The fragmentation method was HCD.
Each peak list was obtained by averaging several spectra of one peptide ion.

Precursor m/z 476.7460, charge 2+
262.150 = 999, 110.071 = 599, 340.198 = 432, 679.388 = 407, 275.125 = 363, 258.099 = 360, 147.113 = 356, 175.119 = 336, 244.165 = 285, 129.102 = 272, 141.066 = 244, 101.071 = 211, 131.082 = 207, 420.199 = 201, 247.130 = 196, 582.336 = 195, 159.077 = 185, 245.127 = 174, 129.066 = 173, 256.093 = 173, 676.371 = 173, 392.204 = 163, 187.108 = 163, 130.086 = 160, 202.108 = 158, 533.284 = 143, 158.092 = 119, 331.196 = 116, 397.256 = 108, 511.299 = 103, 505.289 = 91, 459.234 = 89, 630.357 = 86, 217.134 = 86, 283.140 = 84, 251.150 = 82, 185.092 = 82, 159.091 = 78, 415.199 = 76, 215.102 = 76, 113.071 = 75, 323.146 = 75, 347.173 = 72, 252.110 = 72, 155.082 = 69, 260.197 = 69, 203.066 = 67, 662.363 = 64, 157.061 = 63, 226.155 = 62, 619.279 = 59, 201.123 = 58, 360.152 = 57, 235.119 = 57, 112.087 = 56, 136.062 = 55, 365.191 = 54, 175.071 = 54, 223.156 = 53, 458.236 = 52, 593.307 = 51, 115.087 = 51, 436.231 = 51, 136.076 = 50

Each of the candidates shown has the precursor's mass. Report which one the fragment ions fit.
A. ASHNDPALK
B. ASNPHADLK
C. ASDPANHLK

ASDPANHLK, listed as C. b and y ions matched in the spectrum: 3 for A, 3 for B and 8 for C.

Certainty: 99%
Interpreted peaks:
| m/z | ion |
|---|---|
| 110.071 | imm H |
| 129.102 | y1-18 |
| 130.086 | y1-17 |
| 131.082 | a2 |
| 141.066 | b2-18 |
| 147.113 | y1 |
| 159.077 | b2 |
| 256.093 | b3-18 |
| 260.197 | y2 |
| 283.140 | internal PAN |
| 323.146 | internal ANH |
| 340.198 | y6^2 |
| 365.191 | internal NHL |
| 397.256 | y3 |
| 420.199 | internal PANH |
| 436.231 | internal ANHL |
| 511.299 | y4 |
| 533.284 | internal PANHL |
| 582.336 | y5 |
| 662.363 | y6-17 |
| 679.388 | y6 |